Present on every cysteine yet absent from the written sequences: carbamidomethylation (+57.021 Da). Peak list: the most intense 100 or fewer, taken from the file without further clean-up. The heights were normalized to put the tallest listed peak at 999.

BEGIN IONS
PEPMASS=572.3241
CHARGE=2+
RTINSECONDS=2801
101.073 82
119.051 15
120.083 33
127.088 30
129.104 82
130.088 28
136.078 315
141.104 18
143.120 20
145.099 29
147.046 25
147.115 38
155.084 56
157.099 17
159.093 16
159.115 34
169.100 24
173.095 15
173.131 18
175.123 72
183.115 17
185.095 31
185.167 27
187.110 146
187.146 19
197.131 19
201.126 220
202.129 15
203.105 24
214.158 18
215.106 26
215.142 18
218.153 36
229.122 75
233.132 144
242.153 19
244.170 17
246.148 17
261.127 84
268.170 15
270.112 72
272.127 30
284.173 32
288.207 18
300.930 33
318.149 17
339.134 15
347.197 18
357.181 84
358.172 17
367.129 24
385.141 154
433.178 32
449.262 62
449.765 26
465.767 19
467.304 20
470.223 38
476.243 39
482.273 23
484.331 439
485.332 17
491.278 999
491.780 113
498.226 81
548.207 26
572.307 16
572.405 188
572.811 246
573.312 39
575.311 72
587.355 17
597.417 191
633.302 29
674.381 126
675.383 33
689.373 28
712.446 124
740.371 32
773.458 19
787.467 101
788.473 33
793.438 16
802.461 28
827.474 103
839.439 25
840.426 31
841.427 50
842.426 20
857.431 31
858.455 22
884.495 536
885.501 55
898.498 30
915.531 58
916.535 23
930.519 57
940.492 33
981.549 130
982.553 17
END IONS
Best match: DLQIVVEEAK
Est. probability: 99%
Modified residues: none
Elemental formula: C50H86N12O18
Theoretical neutral mass: 1142.6183 Da
Precursor error: +13.4 ppm
Share of listed intensity explained: 18%
Bond coverage: 8 of 9
What each peak is: 101.073 [imm(Q)] | 129.104 [y1-H2O+] | 130.088 [y1-NH3+] | 147.115 [y1+] | 201.126 [a2+] | 202.129 [a2+ isotope] | 218.153 [y2+] | 229.122 [b2+] | 347.197 [y3+] | 357.181 [b3+] | 449.262 [y8-H2O++] | 449.765 [y8-H2O++ isotope] | 476.243 [y4+] | 575.311 [y5+] | 674.381 [y6+] | 675.383 [y6+ isotope] | 787.467 [y7+] | 788.473 [y7+ isotope] | 898.498 [y8-NH3+] | 915.531 [y8+] | 916.535 [y8+ isotope]

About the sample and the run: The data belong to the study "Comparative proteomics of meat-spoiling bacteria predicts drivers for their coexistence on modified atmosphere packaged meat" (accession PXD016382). The sample: material: bacterial cells; medium: meat simulation medium; time: exponential growth phase. The proteins underwent trypsin digestion. Note that the data were acquired on Q Exactive HF-X with HCD fragmentation.